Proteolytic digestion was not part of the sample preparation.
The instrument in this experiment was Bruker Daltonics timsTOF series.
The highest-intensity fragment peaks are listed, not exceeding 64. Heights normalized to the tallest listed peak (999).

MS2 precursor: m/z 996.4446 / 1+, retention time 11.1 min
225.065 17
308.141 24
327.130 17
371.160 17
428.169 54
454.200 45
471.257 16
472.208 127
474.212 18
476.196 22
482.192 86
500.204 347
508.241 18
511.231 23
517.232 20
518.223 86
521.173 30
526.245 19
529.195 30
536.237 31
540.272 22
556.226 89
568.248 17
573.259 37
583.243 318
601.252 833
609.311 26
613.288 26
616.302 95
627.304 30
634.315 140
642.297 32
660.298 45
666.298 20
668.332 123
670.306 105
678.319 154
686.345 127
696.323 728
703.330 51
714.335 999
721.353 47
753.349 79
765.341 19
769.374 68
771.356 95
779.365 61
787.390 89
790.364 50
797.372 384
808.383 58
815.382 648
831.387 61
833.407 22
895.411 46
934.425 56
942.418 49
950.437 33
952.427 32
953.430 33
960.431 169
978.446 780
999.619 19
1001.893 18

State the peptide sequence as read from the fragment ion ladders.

For the precursor at m/z 996.4446 in charge state 1+, the neutral mass is 995.437 Da.

The y series goes from the C-terminus, and its starting value is water plus a proton (19.018):
y 634.315: +615.297 = an unresolved gap
y 721.353: +87.038 = S
y 808.383: +87.030 = S
y 895.411: +87.028 = S
MH+ exceeds the last y ion by 101.03, corresponding to T

b series read N-terminus first; origin at a proton (1.007):
b 500.204: +499.197 = an unresolved gap
b 601.252: +101.048 = T
b 714.335: +113.083 = L/I
b 815.382: +101.047 = T
MH+ less water exceeds the last b ion by 163.05, corresponding to Y

The complement of y 634.315 lies 137.07 from b 500.204: H

The matched sequence, TSSSHTLTY, has a theoretical mass of 995.456 Da. The masses do not tell L from I, so that choice is not read from the ladders.

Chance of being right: 0.90
Identified fragments:
  634.315 y5
  721.353 y6
  808.383 y7
  895.411 y8
  500.204 b5
  601.252 b6
  714.335 b7
  815.382 b8
  616.302 y5-H2O
  703.330 y6-H2O
  790.364 y7-H2O
  482.192 b5-H2O
  583.243 b6-H2O
  696.323 b7-H2O
  797.372 b8-H2O
  472.208 a5
  573.259 a6
  686.345 a7
  787.390 a8
  978.446 parent-H2O